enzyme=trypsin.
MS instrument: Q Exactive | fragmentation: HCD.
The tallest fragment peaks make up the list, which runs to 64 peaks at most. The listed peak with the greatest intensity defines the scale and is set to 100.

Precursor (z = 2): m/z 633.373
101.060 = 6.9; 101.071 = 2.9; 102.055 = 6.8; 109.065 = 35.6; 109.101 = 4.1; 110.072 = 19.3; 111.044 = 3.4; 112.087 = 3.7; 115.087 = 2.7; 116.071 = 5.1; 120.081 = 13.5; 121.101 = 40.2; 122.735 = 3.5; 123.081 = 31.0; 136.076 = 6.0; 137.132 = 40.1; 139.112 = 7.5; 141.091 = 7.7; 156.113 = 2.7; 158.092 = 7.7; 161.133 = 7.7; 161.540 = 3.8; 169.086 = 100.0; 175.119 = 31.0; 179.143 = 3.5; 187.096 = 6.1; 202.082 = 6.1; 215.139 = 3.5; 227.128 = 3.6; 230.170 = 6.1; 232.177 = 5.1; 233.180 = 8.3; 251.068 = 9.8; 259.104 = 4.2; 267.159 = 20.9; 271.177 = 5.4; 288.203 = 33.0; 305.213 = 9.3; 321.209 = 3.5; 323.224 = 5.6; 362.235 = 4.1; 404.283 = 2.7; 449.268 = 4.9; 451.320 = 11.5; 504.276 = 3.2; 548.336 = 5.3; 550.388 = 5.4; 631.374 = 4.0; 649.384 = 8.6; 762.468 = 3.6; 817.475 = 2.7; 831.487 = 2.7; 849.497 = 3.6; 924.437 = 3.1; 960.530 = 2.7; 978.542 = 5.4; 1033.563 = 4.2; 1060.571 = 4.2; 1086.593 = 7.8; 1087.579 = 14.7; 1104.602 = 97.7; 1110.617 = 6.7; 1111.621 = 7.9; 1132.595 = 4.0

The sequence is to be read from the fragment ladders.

The 2+ precursor at m/z 633.373 corresponds to a neutral mass of 1264.731 Da.

y fragments, read from the C-terminus, starting with one water and one proton (19.018):
y1 175.119: +156.101 = R
y2 288.203: +113.084 = L/I
y4 504.276: +216.073 = maybe D + T, or E + S; order not shown
y ion 817.475: +313.199 = an open gap
Remaining mass between the last y ion and MH+: 448.26 = maybe G + S, after taking off the terminal +304.21; order not shown

Series: b; read from: N-terminus; start: a proton (1.007):
b1 362.235: +361.228 = G with the terminal +304.21
b2 449.268: +87.033 = S
b3 548.336: +99.068 = V
b4 649.384: +101.048 = T
b5 762.468: +113.084 = L/I
b6 849.497: +87.029 = S
b7 978.542: +129.045 = E
What is left from the last b ion to MH+ less water: 269.19 = maybe L/I + R; order not shown

This spectrum was matched to [TMTpro]-GSVTLSEIR, which has a computed mass of 1264.731 Da. Telling L from I takes more than these masses.

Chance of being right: 99%
Ions assigned:
y2 288.20
y1 175.12
whole tag 305.21
b4 649.38
y1-NH3 158.09
E immonium 102.06
y2-NH3 271.18
b7 978.54
b3 548.34
b2 449.27
b1 362.24
b4-H2O 631.37
R-NH3 immonium 112.09
b6 849.50
b5 762.47
y4 504.28
b6-H2O 831.49
b7-H2O 960.53
y7 817.48